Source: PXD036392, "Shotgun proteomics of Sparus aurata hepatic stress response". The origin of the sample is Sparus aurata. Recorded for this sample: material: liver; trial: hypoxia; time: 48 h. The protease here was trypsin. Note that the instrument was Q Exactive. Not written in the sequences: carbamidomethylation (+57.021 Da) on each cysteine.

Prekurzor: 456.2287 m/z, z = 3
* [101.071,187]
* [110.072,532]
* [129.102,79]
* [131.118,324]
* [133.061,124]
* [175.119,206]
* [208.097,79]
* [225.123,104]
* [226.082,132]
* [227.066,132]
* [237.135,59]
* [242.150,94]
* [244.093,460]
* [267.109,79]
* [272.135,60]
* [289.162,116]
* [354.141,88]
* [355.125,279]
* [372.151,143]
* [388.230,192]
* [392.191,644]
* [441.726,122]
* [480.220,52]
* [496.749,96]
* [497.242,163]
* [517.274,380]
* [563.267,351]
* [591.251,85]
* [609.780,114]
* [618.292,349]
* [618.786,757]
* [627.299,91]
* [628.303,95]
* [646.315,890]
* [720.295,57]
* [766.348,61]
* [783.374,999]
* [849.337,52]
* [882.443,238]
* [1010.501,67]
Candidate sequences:
- IQDQVHEEVNR - 99%
Precursor mass error: +0.4 ppm | Cleavages seen: 10 of 10 | Order taken from the database: none
Fragment ions:
101.07,immonium Q
110.07,immonium H
175.12,y(1)
225.12,b(2)-NH3
237.14,internal VH
242.15,b(2)
244.09,internal QD
267.11,internal HE
272.14,y(2)-NH3
289.16,y(2)
372.15,internal QDQ
388.23,y(3)
392.19,y(6)^2
441.73,y(7)^2
480.22,internal DQVH
496.75,y(8)-H2O^2
497.24,y(8)-NH3^2
517.27,y(4)
563.27,y(9)^2
618.29,y(10)-H2O^2
618.79,y(10)-NH3^2
627.30,y(10)^2
628.30,y(5)-H2O
646.32,y(5)
766.35,y(6)-NH3
783.37,y(6)
882.44,y(7)
1010.50,y(8)